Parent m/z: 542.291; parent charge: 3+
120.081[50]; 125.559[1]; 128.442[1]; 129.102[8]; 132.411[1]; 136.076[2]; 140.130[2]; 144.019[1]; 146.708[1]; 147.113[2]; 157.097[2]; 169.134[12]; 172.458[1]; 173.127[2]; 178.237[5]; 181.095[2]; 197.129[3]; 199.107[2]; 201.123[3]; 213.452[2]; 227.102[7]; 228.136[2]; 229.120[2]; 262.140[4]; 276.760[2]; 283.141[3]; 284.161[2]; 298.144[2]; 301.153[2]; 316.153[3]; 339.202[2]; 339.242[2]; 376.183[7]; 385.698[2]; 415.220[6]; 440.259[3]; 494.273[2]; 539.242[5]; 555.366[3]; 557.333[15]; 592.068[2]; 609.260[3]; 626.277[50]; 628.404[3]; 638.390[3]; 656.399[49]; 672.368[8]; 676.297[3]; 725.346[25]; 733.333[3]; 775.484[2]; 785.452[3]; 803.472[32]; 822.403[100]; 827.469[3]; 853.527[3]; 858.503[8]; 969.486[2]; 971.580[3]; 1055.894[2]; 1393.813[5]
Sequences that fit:
  KLN[Deamidated]TVVFPVSYNDK (95%)
PTMs: deamidation on N3
Elemental formula: C75H117N17O23
Theoretical neutral mass: 1623.8508 Da
Explained intensity: 82%
Observed mass: 1623.851 Da
Order not fixed by the main ion series: K1-V5
Peak assignments: {"y7": 822.403, "y5": 626.277, "imm(F)": 120.081, "b6": 656.399, "b7": 803.472, "y6": 725.346, "b5": 557.333, "int PV-CO": 169.134, "y1-H2O": 129.102, "y3": 376.183, "int N[Deamidated]TVV": 415.220, "y4": 539.242, "y2": 262.140, "b6-H2O": 638.390, "b7-H2O": 785.452, "a6": 628.404, "int PV": 197.129, "int N[Deamidated]TV": 316.153, "int TV": 201.123, "int PVSYND": 676.297, "y5-NH3": 609.260, "b4-H2O": 440.259, "imm(Y)": 136.076, "b3-H2O": 339.202, "int PVS": 284.161, "y8": 969.486, "int LN[Deamidated]": 229.120, "int TV-CO": 173.127, "y1": 147.113}

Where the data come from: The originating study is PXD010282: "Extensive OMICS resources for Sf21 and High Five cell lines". Species in the dataset: Spodoptera frugiperda and Trichoplusia ni. Sample conditions: strain: High Five; material: cells; extract: tryptic peptides, high pH reversed-phase prefractionated; method: MaxQuant Andromeda peak list, HCD FTMS. Digested with trypsin. The software merged each recognised isotope cluster into one peak at charge 1.